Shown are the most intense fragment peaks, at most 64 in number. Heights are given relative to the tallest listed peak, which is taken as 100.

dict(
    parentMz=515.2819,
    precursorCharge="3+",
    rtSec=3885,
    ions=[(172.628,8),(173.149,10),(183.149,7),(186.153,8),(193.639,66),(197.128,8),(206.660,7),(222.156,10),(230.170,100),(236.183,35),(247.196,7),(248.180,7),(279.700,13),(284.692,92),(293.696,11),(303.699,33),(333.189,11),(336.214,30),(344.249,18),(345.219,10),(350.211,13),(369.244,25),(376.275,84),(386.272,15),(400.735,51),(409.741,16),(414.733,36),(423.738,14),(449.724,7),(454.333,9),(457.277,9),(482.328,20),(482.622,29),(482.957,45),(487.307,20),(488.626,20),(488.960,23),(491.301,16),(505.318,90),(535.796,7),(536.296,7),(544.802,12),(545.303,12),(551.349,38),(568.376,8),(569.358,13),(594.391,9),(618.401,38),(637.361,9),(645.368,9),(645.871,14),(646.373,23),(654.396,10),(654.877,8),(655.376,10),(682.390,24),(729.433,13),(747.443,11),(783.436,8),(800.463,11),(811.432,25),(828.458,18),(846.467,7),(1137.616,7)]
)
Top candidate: [TMT6plex]-RLS[Phospho]MEIEK[TMT6plex]
Certainty: 99%
Not ruled out: none
Intensity explained: 52%; Backbone bonds with an ion: 5 of 7; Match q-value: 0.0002; Observed mass: 1542.824 Da
Matched peaks:
b(1)(2+) 193.639
cleaved tag 230.170
b(3)-H3PO4(2+) 284.692
b(4)-H3PO4(2+) 350.211
y(1) 376.275
b(1) 386.272
b(5)-H3PO4(2+) 414.733
b(2)-NH3 482.328
p-H3PO4(3+) 482.622
p-H3PO4(3+) isotope 482.957
y(2)-H2O 487.307
y(2) 505.318
b(7)-H3PO4(2+) 535.796
b(7)-H3PO4(2+) isotope 536.296
b(3)-H3PO4 568.376
y(3) 618.401
y(4)-H2O 729.433
y(4) 747.443
b(5)-H3PO4 828.458

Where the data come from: Sample species: Homo sapiens. The sample: strain: HuCCT1; material: biliary tract cancer cells; extract: IMAC phosphopeptide enrichment. Protein cleavage by trypsin. Run on Q Exactive.